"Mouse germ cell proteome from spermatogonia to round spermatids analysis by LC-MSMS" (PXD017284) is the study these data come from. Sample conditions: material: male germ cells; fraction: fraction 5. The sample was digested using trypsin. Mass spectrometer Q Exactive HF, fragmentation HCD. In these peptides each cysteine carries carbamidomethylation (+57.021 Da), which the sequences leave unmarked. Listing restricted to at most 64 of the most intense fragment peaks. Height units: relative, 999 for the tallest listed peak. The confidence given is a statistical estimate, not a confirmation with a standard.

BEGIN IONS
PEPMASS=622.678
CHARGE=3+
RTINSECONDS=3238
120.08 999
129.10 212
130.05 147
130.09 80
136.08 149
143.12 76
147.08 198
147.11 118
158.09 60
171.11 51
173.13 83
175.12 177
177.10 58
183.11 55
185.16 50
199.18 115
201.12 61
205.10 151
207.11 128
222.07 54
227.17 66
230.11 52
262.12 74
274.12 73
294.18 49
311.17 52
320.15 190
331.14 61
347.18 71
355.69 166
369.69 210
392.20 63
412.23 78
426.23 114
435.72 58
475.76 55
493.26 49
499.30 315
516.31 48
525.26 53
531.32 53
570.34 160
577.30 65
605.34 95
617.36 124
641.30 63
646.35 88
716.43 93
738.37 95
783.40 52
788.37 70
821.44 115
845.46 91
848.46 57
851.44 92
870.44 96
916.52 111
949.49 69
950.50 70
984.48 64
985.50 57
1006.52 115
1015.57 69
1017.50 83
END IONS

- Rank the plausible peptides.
  KMQHNVLVAEVTQQLK
Probability: 99%

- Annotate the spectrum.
  147.11: y1 +K
516.31: y4 +QQL
617.36: y5 +T
716.43: y6 +V
845.46: y7 +E
916.52: y8 +A
1015.57: y9 +V
525.26: b4
320.15: b5²⁺ +N
738.37: b6 +V
369.69: b6²⁺
851.44: b7 +L
426.23: b7²⁺
950.50: b8 +V
475.76: b8²⁺
129.10: y1-H2O
130.09: y1-NH3
499.30: y4-NH3